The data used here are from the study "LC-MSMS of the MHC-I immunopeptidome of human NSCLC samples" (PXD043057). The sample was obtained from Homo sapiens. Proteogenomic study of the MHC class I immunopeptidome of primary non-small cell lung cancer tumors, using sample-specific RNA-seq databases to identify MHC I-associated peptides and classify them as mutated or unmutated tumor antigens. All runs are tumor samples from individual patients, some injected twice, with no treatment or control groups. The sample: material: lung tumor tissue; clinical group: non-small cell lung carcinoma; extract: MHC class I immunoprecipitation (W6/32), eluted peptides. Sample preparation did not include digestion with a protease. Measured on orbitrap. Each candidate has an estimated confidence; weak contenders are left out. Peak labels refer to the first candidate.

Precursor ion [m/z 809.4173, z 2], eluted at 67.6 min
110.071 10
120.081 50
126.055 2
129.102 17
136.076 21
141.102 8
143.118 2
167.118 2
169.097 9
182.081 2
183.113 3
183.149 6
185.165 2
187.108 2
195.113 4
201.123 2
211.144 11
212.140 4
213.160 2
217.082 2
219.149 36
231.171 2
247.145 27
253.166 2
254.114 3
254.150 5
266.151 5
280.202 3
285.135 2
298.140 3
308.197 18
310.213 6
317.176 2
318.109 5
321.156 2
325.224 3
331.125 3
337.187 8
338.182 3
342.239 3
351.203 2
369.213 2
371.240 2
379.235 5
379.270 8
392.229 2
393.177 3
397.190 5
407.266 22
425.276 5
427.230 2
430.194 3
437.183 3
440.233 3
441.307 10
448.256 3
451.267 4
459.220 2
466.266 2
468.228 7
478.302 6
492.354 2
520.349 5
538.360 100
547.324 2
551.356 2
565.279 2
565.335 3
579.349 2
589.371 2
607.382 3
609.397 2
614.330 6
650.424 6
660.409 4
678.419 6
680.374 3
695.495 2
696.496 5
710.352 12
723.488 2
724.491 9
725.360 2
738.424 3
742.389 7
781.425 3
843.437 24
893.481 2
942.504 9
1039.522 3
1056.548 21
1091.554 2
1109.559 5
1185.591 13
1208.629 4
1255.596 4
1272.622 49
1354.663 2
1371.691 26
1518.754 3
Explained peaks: 182.081 y1, 338.182 y2, 451.267 y3, 614.330 y4, 742.389 y5, 843.437 y6, 942.504 y7, 1056.548 y8, 1185.591 y9, 1272.622 y10, 1371.691 y11, 1518.754 y12, 247.145 b2, 321.156 y2-NH3, 725.360 y5-NH3, 1039.522 y8-NH3, 1255.596 y10-NH3, 1354.663 y11-NH3, 219.149 a2, 169.097 VS-H2O internal, 183.113 VT-H2O internal, 187.108 VS internal, 201.123 VT internal, 217.082 SE internal, 331.125 SEN internal, 393.177 TQY internal, 430.194 VSEN internal, 120.081 immonium F, 136.076 immonium Y
What it could be: {"VFVSENVTQYLRY": 0.99}
PTMs: none; Chemical formula: C75H112N18O22; Calculated monoisotopic mass: 1616.8199 Da; Mass error: +0.1 ppm; Share of listed intensity explained: 45%; Backbone bonds with an ion: 12 of 12; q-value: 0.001; From protein: Nuclear receptor coactivator 2 (NCOA2, Q15596); Order taken from the database: none